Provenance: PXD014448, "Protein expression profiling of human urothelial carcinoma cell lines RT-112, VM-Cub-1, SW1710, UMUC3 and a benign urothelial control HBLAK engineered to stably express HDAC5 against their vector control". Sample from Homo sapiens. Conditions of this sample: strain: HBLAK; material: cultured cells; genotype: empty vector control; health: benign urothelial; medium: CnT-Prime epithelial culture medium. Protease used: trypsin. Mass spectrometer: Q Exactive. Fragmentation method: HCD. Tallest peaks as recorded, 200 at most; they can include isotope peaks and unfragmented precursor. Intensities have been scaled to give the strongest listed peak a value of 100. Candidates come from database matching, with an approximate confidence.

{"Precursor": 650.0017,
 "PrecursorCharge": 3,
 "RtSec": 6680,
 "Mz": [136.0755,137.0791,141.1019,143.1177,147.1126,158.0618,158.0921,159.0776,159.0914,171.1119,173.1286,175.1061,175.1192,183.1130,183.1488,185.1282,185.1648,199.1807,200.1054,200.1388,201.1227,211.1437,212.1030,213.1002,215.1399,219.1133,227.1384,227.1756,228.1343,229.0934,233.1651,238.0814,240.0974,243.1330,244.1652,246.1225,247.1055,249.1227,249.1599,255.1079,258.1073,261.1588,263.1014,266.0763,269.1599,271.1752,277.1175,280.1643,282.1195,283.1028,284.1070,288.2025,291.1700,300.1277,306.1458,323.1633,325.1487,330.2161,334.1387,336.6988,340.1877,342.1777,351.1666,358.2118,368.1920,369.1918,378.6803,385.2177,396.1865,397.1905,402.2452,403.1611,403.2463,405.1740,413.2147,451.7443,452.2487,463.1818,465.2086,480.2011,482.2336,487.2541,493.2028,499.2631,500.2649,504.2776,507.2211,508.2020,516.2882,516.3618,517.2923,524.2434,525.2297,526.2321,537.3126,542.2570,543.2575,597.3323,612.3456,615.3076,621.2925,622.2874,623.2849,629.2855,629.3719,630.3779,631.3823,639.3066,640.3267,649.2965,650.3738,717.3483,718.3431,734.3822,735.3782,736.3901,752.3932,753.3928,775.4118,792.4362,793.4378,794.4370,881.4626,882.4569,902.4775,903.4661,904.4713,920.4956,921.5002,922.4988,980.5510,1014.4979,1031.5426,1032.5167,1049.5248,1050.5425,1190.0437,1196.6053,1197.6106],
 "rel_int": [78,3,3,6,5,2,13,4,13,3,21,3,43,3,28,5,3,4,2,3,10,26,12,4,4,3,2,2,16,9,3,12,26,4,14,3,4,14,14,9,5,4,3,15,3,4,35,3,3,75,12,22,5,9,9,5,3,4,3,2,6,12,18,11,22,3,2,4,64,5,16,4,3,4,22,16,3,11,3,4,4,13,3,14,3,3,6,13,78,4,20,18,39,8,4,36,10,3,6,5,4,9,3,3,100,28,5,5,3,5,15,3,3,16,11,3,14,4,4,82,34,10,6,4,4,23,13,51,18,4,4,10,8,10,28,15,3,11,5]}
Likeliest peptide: [Carbamidomethyl]-QNLEPLFEQYINNLR
Probability correct: 0.70
Other candidates: none in contention
Precursor neutral mass: 1946.983 Da
Labelled peaks: 136.0755 (immonium Y), 137.0791 (immonium Y M+1), 158.0921 (a1+), 175.1192 (y1+), 183.1488 (internal-PL-CO), 200.1388 (internal-NL-CO), 211.1437 (internal-PL), 215.1399 (internal-LE-CO), 228.1343 (internal-NL), 229.0934 (internal-NN), 233.1651 (internal-LF-CO), 240.0974 (internal-EQ-H2O), 243.1330 (internal-LE), 249.1227 (internal-FE-CO), 258.1073 (internal-EQ), 261.1588 (internal-LF), 271.1752 (y2-NH3+), 277.1175 (internal-FE), 282.1195 (b2-H2O+), 283.1028 (b2-NH3+), 284.1070 (b2-NH3+ M+1), 288.2025 (y2+), 300.1277 (b2+), 340.1877 (internal-LEP), 342.1777 (internal-INN), 358.2118 (internal-PLF), 385.2177 (a3+), 396.1865 (b3-NH3+), 397.1905 (b3-NH3+ M+1), 402.2452 (y3+), 403.2463 (y3+ M+1), 405.1740 (internal-FEQ), 413.2147 (b3+), 487.2541 (internal-EPLF), 499.2631 (y4-NH3+), 500.2649 (y4-NH3+ M+1), 516.2882 (y4+), 517.2923 (y4+ M+1), 524.2434 (b4-H2O+), 525.2297 (b4-NH3+), 526.2321 (b4-NH3+ M+1), 542.2570 (b4+), 543.2575 (b4+ M+1), 612.3456 (y5-NH3+), 621.2925 (b5-H2O+), 622.2874 (b5-NH3+), 623.2849 (b5-NH3+ M+1), 629.3719 (y5+), 630.3779 (y5+ M+1), 631.3823 (y5+ M+2), 639.3066 (b5+), 734.3822 (b6-H2O+), 752.3932 (b6+), 753.3928 (b6+ M+1), 775.4118 (y6-NH3+), 792.4362 (y6+), 793.4378 (y6+ M+1), 794.4370 (y6+ M+2), 903.4661 (y7-NH3+), 904.4713 (y7-NH3+ M+1), 920.4956 (y7+), 921.5002 (y7+ M+1), 922.4988 (y7+ M+2), 1032.5167 (y8-NH3+), 1196.6053 (y9+), 1197.6106 (y9+ M+1)